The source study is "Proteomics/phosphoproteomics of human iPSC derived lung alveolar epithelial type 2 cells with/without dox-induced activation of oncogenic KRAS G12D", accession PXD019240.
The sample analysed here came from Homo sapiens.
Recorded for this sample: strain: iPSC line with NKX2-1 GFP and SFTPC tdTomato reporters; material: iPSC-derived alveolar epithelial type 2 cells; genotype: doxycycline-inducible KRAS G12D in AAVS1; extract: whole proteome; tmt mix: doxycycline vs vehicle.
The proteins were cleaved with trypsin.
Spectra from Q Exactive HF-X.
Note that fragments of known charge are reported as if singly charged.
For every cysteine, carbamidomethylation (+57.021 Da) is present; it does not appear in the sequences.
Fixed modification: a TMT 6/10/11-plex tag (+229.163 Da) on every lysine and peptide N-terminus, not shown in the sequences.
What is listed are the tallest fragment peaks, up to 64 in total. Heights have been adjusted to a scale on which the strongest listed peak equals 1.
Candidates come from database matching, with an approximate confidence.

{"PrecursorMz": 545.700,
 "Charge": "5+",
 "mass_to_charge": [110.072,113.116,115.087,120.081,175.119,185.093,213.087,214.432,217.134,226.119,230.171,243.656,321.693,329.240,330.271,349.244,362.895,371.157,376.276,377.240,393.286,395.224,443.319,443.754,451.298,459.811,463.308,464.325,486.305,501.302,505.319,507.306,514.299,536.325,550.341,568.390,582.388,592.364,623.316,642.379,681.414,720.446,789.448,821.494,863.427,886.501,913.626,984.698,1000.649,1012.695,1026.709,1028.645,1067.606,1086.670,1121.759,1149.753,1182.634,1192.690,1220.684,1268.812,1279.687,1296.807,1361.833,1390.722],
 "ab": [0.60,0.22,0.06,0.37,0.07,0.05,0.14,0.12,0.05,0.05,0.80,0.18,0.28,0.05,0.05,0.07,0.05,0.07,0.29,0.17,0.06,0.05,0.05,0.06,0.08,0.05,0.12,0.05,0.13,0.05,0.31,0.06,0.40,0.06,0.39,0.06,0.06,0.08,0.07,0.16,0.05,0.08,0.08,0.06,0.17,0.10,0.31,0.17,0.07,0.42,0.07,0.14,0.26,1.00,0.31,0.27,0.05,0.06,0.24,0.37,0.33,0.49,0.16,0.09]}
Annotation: 175.119 -> y(1)+ | 623.316 -> y(5)+ | 1067.606 -> y(7)+ | 1182.634 -> y(8)+ | 1279.687 -> y(9)+ | 377.240 -> b(1)+ | 514.299 -> b(2)+ | 863.427 -> b(5)+ | 1220.684 -> b(6)+ | 1390.722 -> y(10)-NH3+ | 349.244 -> a(1)+ | 486.305 -> a(2)+ | 1192.690 -> a(6)+ | 110.072 -> immonium H | 120.081 -> immonium F | 230.171 -> cleaved tag
ID: FHFSDKPQPDSKPTYSR (confidence 0.99)
Mods: only the fixed ones
Molecular formula: C116[13C]12H193N28[15N]3O34
Cleavages seen: 9 of 16
Observed mass: 2723.464 Da